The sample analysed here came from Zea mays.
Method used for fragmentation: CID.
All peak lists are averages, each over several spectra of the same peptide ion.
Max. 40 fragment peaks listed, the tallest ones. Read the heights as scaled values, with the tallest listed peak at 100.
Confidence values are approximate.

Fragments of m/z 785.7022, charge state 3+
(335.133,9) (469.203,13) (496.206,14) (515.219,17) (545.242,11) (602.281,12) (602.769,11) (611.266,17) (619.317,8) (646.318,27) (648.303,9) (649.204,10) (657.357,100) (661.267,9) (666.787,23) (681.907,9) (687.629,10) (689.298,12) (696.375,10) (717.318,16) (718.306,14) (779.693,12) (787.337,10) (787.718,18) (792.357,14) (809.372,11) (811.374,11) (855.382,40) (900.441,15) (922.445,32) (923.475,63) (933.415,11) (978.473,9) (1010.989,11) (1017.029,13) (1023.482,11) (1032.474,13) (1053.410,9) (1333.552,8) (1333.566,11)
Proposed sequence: YGNPTIYITEN[+0.9840]GMDQPGNLTR - high, 85% or YGNPTIYITENGMDQ[+0.9840]PGNLTR - very low, 5%
Too few site-determining ions to place the modification firmly.
Modified residues: deamidation on N11; Molecular formula: C101H155N27O36S; Monoisotopic mass: 2354.0849 Da; Order not fixed by the main ion series: Y1-N3, P4-I6, N11-M13, D14-Q15, P16-R21
Interpreted peaks, assuming the first: y6 at 657.357 | y8 at 900.441 | y11 2+ at 602.281 | y12 2+ at 666.787 | y13 2+ at 717.318 | y15 2+ at 855.382 | y18 2+ at 1010.989 | b3 at 335.133 | b6 at 646.318 | b7 at 809.372 | b8 at 922.445 | b9 at 1023.482 | b5-H2O at 515.219 | b7-NH3 at 792.357 | p-H2O 3+ at 779.693